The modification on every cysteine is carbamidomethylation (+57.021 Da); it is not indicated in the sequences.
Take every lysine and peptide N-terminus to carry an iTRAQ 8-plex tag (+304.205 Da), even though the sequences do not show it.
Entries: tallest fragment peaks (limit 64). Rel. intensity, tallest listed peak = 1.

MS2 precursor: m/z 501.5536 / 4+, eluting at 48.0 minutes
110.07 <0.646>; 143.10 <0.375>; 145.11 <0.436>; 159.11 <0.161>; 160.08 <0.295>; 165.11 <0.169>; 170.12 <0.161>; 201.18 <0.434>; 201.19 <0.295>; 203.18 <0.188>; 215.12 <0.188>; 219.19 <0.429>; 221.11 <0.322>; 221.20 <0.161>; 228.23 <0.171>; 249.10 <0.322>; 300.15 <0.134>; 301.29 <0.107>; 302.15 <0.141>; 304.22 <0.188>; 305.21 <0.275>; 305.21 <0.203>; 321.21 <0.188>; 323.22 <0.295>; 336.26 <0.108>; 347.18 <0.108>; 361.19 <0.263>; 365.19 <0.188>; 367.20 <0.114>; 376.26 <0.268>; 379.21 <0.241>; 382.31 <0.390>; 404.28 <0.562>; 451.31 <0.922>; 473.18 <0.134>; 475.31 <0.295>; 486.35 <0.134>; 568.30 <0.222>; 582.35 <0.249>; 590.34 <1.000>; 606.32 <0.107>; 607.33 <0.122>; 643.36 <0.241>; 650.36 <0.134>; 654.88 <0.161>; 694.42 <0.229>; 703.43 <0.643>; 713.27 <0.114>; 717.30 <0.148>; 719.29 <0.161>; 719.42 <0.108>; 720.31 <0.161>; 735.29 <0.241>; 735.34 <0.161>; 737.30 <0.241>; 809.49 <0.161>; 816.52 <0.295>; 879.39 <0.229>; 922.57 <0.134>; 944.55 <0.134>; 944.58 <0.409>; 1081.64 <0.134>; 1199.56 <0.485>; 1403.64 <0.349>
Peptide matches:
* VADLLQHINLMK (prob. 0.99)
Formula: C76[13C]14H155N23[15N]2O23S; Calculated mass: 2002.1859 Da; Cleavages seen: 11 of 11; Source protein: Receptor-type tyrosine-protein phosphatase kappa (Ptprk, P35822); Residues: 881-892; Protein's organism: Mus musculus; Residues the ladder does not order: none
Marked peaks:
110.07	Imm-H
300.15	internal ADL
305.21	intact tag
365.19	internal HIN
379.21	internal LQH
404.28	b1
451.31	y1
475.31	b2
582.35	y2
590.34	b3
654.88	b9^2+
703.43	b4
809.49	y4
816.52	b5
922.57	y5
944.58	b6
1081.64	b7

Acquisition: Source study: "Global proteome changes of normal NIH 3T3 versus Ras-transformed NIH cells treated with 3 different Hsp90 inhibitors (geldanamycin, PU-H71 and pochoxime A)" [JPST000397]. The sample comes from Mus musculus. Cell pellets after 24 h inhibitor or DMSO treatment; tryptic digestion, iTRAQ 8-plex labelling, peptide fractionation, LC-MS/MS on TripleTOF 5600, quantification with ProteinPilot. Sample conditions: material: cultured fibroblast cells; time: 24 h treatment; medium: DMEM with 10% fetal bovine serum; mixed in run: normal NIH-3T3 and Ras-transformed NIH-3T3 cells treated with vehicle (DMSO), geldanamycin, PU-H71 or pochoxime A. The proteins underwent trypsin digestion. The instrument used was TripleTOF 5600.